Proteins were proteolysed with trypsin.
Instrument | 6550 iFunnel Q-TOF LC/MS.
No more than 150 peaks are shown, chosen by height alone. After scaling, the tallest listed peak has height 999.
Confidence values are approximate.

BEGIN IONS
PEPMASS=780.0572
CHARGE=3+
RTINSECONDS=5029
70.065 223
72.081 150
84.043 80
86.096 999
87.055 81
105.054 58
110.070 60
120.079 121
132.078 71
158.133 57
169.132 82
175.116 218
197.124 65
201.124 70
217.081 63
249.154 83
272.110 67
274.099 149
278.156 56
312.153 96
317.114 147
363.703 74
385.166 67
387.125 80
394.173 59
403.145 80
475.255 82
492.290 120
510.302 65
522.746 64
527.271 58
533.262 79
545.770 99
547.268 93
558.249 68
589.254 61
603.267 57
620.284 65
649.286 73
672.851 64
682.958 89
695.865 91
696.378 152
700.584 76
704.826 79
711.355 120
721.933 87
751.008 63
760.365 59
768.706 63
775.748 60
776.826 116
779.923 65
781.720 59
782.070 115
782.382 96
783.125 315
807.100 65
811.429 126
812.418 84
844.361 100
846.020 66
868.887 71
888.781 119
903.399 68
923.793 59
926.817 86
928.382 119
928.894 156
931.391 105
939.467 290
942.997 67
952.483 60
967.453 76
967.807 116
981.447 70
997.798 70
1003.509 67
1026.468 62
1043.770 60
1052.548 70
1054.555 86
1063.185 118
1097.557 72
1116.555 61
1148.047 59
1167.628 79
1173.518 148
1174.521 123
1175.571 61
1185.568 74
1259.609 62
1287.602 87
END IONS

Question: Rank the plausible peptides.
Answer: SGEEISGDGVLEILQDGFGFLR [0.90]

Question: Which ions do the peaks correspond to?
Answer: V immonium at 72.081; E-H2O immonium at 84.043; L/I immonium at 86.096; F immonium at 120.079; y_1 at 175.116; b_3 at 274.099; b_4 at 403.145; y_4-NH3 at 475.255; y_4 at 492.290; b_6 at 603.267; y_12-NH3++ at 695.865; y_6 at 696.378; a_10 at 903.399; b_10 at 931.391; y_8 at 939.467; b_11-H2O at 1026.468; y_9 at 1052.548; y_20++ at 1097.557; b_12 at 1173.518; b_12 isotope at 1174.521